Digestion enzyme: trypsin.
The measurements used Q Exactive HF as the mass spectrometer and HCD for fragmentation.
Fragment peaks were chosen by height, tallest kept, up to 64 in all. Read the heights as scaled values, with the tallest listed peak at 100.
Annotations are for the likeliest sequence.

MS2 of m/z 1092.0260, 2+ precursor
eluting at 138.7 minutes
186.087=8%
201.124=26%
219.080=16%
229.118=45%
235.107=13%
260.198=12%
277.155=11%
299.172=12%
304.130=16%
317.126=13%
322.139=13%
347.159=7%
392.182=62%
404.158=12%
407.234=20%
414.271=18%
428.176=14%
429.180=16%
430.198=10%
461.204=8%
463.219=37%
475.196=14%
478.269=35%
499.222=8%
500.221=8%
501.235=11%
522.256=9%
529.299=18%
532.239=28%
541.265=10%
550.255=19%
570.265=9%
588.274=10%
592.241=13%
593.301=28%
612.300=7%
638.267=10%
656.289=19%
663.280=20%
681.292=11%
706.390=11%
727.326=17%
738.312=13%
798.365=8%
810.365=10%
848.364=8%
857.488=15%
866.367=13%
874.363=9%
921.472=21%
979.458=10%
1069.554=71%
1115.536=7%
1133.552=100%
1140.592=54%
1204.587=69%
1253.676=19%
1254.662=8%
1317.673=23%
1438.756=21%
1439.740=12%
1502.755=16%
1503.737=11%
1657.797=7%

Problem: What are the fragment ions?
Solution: {"260.198": "y2 +IK", "407.234": "y3 +M(+15.99)", "478.269": "y4 +A", "593.301": "y5 +D", "921.472": "y8 +SQI", "1133.552": "y10 +PD", "1204.587": "y11 +A", "1317.673": "y12 +I", "1502.755": "y14 +GQ", "229.118": "b2 +DL", "392.182": "b3 +Y", "463.219": "b4 +A", "550.255": "b5 +S", "681.292": "b6 +M", "738.312": "b7 +G", "866.367": "b8 +Q", "979.458": "b9 +I", "414.271": "y4-CH4SO", "529.299": "y5-CH4SO", "1069.554": "y10-CH4SO", "1115.536": "y10-H2O", "1140.592": "y11-CH4SO", "1253.676": "y12-CH4SO", "1438.756": "y14-CH4SO", "532.239": "b5-H2O", "663.280": "b6-H2O", "848.364": "b8-H2O", "201.124": "a2", "522.256": "a5", "186.087": "int GQ", "219.080": "int SM", "235.107": "int YA", "277.155": "int LY", "299.172": "int GQI", "304.130": "int YAS-H2O", "317.126": "int MGQ", "322.139": "int YAS", "404.158": "int SMGQ", "428.176": "int PDSQ", "541.265": "int PDSQI", "656.289": "int PDSQID"}

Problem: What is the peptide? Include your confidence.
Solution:
#1 DLYASMGQIAPDSQIDAM(+15.99)IK: 99%

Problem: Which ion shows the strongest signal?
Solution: The peak at m/z 1133.552 comes from y10, that is, the last 10 residues (PDSQIDAMIK), charge 1+.

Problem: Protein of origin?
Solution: Myosin regulatory light chain 1 (mlc-1, P19625, Caenorhabditis elegans), residues 51 to 70; number of other genes with the same peptide: 1.

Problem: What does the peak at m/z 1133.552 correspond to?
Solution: The peak at m/z 1133.552 is assigned to y10, which represents the last 10 residues (PDSQIDAMIK), charge 1+.

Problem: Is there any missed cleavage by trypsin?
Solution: No missed sites.